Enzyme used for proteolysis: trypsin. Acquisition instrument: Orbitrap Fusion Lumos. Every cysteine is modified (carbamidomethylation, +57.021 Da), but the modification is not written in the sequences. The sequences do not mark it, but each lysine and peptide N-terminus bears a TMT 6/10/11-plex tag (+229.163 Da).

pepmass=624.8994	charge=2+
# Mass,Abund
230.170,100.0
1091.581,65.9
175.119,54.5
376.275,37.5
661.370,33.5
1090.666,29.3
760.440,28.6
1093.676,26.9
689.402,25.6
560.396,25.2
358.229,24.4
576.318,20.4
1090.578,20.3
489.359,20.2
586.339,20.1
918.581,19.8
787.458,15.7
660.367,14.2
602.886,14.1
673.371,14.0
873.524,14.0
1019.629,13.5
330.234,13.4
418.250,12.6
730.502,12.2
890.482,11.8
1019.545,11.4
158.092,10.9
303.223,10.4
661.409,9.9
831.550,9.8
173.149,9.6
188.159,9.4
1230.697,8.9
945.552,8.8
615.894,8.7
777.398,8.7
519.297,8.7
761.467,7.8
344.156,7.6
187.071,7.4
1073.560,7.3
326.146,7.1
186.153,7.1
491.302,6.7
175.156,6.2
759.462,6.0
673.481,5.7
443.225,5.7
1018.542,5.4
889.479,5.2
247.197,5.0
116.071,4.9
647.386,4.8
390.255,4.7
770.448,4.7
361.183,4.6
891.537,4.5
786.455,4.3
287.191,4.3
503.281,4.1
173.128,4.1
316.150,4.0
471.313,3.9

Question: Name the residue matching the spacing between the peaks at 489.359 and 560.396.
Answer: They sit 71.037 apart, and that matches alanine (A) (residue mass 71.037).

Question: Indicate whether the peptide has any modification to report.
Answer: No, there is none to report.

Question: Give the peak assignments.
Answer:
376.275 → y1+
489.359 → y2+
560.396 → y3+
673.481 → y4+
730.502 → y5+
831.550 → y6+
918.581 → y7+
418.250 → b2+
519.297 → b3+
576.318 → b4+
689.402 → b5+
760.440 → b6+
873.524 → b7+
303.223 → a1+
390.255 → a2+
491.302 → a3+
661.409 → a5+
615.894 → prec-H2O++
230.170 → tag ion

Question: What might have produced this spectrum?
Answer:
1. TSTGLALK (99%)

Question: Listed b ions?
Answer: b2, b3, b4, b5, b6 and b7.

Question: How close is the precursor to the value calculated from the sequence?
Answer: The theoretical value, m/z 624.9000, yields a relative error of -1.0 ppm.

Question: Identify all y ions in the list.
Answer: y1, y2, y3, y4, y5, y6 and y7.

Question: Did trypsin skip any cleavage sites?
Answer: Zero missed sites.